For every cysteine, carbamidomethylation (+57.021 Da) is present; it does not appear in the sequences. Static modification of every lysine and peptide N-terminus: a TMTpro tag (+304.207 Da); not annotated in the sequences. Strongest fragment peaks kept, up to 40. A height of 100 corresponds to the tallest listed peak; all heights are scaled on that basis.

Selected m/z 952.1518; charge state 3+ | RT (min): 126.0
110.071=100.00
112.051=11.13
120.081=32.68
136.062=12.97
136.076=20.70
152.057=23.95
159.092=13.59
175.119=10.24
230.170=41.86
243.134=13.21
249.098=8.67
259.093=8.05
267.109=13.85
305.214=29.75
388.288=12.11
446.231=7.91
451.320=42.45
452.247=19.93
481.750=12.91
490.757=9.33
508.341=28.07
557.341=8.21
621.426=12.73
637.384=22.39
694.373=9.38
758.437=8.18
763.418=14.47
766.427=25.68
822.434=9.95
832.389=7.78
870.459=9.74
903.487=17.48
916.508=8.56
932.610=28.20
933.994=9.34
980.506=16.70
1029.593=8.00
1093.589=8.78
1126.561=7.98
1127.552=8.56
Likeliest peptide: M[+15.9949]ELQSALEEAEASLEHEEGK (0.99)
Modified residues: oxidation on M1; Chemical formula: C108[13C]14H198N26[15N]4O45S; Error: +4.8 ppm; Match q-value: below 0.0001; Source protein: Myosin-7 (MYH7, P12883); Location: 1538-1557
Peak identities: immonium H at 110.07, y1 at 451.32, whole tag at 305.21, y2 at 508.34, y4 at 766.43, y3 at 637.38, b1 at 452.25, y5 at 903.49, b6 at 980.51, EH internal at 267.11, EL internal at 243.13, b4 at 822.43, b3 at 694.37, b7 at 1093.59, EH-18 internal at 249.10, b6-64 at 916.51, b4-64 at 758.44, EE internal at 259.09, b7-64 at 1029.59

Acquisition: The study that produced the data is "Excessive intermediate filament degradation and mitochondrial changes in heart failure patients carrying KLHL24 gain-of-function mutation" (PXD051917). Organism: Homo sapiens. Cleaved with trypsin. Tandem mass spectra were obtained on Orbitrap Exploris 480 by means of HCD fragmentation.